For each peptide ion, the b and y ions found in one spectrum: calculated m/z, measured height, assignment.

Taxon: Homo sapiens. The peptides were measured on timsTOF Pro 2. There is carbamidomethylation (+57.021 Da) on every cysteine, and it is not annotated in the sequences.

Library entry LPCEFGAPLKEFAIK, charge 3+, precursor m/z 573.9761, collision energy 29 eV
211.144 -> 801 <b2>
368.224 -> 999 <y6^2>
473.292 -> 841 <y8^2>
478.302 -> 237 <y4>
500.217 -> 208 <b4>
557.292 -> 129 <b10^2>
607.345 -> 455 <y5>
610.856 -> 445 <y11^2>
621.813 -> 297 <b11^2>
647.286 -> 277 <b5>
704.307 -> 336 <b6>
730.866 -> 445 <b13^2>
735.440 -> 524 <y6>
755.392 -> 257 <y13^2>
775.344 -> 208 <b7>
803.919 -> 307 <y14^2>
848.524 -> 465 <y7>
945.577 -> 119 <y8>
1073.635 -> 287 <y10>
1220.704 -> 406 <y11>
1349.746 -> 99 <y12>

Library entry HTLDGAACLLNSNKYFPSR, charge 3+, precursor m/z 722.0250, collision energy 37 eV
239.114 -> 261 <b2>
352.198 -> 441 <b3>
359.204 -> 99 <y3>
413.679 -> 774 <b8^2>
467.225 -> 333 <b4>
470.221 -> 261 <b9^2>
506.272 -> 999 <y4>
556.778 -> 306 <y9^2>
595.283 -> 99 <b6>
613.320 -> 117 <y10^2>
666.321 -> 216 <b7>
669.336 -> 657 <y5>
669.862 -> 207 <y11^2>
684.322 -> 270 <b13^2>
749.877 -> 180 <y12^2>
797.430 -> 297 <y6>
826.351 -> 189 <b8>
849.425 -> 405 <y15^2>
906.939 -> 225 <y16^2>
911.473 -> 306 <y7>
939.435 -> 279 <b9>
963.481 -> 342 <y17^2>
998.505 -> 567 <y8>
1014.004 -> 423 <y18^2>
1112.548 -> 279 <y9>
1225.632 -> 90 <y10>
1338.716 -> 99 <y11>
1498.747 -> 216 <y12>
1569.784 -> 99 <y13>
1640.821 -> 117 <y14>

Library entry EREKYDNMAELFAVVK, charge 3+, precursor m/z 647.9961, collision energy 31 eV
246.181 -> 402 <y2>
286.151 -> 287 <b2>
345.250 -> 574 <y3>
353.680 -> 528 <b5^2>
403.245 -> 241 <y7^2>
411.193 -> 999 <b6^2>
415.194 -> 253 <b3>
416.287 -> 115 <y4>
468.215 -> 368 <b7^2>
533.735 -> 689 <b8^2>
543.289 -> 115 <b4>
561.305 -> 115 <y10^2>
563.355 -> 620 <y5>
569.253 -> 551 <b9^2>
633.775 -> 769 <b10^2>
676.439 -> 861 <y6>
690.317 -> 115 <b11^2>
706.352 -> 390 <b5>
763.851 -> 276 <b12^2>
799.369 -> 253 <b13^2>
805.482 -> 689 <y7>
821.379 -> 494 <b6>
876.519 -> 482 <y8>
935.422 -> 264 <b7>
1121.602 -> 310 <y10>

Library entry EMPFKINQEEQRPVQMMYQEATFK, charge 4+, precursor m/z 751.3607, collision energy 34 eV
261.090 -> 130 <b2>
395.229 -> 109 <y3>
443.719 -> 803 <y7^2>
466.266 -> 293 <y4>
509.239 -> 640 <y8^2>
559.271 -> 337 <b9^2>
595.309 -> 825 <y5>
688.323 -> 119 <y11^2>
723.367 -> 141 <y6>
765.872 -> 250 <b12^2>
863.933 -> 293 <b14^2>
878.929 -> 163 <y14^2>
886.430 -> 999 <y7>
927.962 -> 901 <b15^2>
943.450 -> 565 <y15^2>
1007.972 -> 109 <y16^2>
1017.471 -> 141 <y8>
1072.001 -> 304 <y17^2>
1129.022 -> 467 <y18^2>
1140.534 -> 467 <b18^2>
1185.564 -> 391 <y19^2>
1246.577 -> 478 <b10>
1276.570 -> 109 <y10>